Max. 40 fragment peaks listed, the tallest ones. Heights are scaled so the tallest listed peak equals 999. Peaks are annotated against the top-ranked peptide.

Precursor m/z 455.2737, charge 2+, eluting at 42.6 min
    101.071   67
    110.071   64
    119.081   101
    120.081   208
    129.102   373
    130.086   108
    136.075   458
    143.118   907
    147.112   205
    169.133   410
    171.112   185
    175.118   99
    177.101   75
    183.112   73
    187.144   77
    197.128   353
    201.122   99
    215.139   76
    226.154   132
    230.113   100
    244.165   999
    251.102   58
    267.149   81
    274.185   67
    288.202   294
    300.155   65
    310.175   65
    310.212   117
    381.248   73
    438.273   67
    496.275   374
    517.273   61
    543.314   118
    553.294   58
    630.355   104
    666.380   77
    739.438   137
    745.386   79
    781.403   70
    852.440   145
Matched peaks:
- y1-H2O, 129.10
- y1-NH3, 130.09
- a2, 143.12
- y1, 147.11
- b2, 171.11
- y2-H2O, 226.15
- y2, 244.17
- LAD internal, 300.16
- IPV internal, 310.21
- PVLA internal, 381.25
- PVLAD internal, 496.28
- y5, 543.31
- b7, 666.38
- y7, 739.44
Proposed sequence: GIPVLADPK
Confidence: near certain, 98%
Runners-up: none found
Formula: C42H72N10O12; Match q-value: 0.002; Stretches of unproven order: G1-I2, P3-V4, L5-D7

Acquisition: Proteins were cut into peptides with trypsin. Instrument used: Q Exactive.